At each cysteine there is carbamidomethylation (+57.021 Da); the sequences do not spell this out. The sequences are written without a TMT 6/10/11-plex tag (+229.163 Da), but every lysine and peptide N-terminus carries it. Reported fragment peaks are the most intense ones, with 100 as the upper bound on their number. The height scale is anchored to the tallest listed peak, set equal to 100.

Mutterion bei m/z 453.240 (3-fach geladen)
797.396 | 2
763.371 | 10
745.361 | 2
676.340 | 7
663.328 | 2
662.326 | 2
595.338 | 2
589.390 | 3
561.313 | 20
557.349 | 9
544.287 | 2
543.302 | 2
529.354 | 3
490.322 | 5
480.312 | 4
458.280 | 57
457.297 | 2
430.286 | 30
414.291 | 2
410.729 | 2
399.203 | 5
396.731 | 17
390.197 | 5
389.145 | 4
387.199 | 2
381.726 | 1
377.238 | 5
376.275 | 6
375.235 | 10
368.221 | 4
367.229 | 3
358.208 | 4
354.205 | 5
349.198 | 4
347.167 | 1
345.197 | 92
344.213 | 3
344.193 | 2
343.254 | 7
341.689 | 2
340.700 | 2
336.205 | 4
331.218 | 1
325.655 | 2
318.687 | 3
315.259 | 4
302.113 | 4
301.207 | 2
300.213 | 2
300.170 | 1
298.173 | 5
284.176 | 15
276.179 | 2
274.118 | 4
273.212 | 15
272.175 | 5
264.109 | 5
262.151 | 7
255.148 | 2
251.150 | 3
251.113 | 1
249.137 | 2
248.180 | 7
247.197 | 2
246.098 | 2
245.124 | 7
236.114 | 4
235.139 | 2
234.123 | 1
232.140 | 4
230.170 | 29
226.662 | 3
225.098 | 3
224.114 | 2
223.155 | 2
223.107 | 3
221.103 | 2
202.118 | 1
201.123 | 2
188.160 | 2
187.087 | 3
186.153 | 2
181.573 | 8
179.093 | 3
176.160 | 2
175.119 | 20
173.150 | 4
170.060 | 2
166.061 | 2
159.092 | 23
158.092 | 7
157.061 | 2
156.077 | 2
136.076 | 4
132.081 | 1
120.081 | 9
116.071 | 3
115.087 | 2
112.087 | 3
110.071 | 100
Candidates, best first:
1. DLHSDWLSR, near certain, 99%
Theoretical neutral mass: 1356.6989 Da | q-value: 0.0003 | Source protein: N(4)-(beta-N-acetylglucosaminyl)-L-asparaginase (Aga, Q64191) | Location: 153-161 | Species: Mus musculus | Observed mass: 1356.698 Da | Order not shown by the fragments: none
Fragment assignments: 110.071 H immonium | 345.197 b1 | 458.280 b2 | 430.286 a2 | 230.170 tag ion | 159.092 W immonium | 561.313 y4 | 175.119 y1 | 763.371 y6 | 375.235 y3 | 262.151 y2 | 158.092 y1-NH3 | 245.124 y2-NH3 | 676.340 y5 | 272.175 internal-WL-CO | 390.197 b5-H2O 2+ | 399.203 b5 2+ | 298.173 b3 2+ | 274.118 internal-DW-CO | 302.113 internal-DW | 358.208 y3-NH3 | 389.145 internal-SDW | 251.150 internal-LH | 225.098 internal-HS | 112.087 R-NH3 immonium | 544.287 y4-NH3 | 595.338 b3 | 341.689 b4 2+ | 201.123 internal-LS | 223.155 internal-LH-CO | 797.396 b5 | 543.302 y4-H2O | 745.361 y6-H2O | 387.199 internal-WLS | 300.170 internal-WL

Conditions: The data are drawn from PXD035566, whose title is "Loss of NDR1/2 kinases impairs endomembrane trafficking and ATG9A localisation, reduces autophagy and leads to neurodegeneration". Organism(s): Mus musculus. The sample: strain: C57BL/6J background; material: hippocampus; time: postnatal day 20; extract: total proteome (phospho-enrichment flow-through), high-pH reversed-phase fraction; tmt mix: 5 control and 5 Ndr1/2 double knockout hippocampi; fraction: high-pH fraction 4. The peptides come from proteins digested with trypsin. MS/MS on Orbitrap Eclipse, fragmentation by HCD.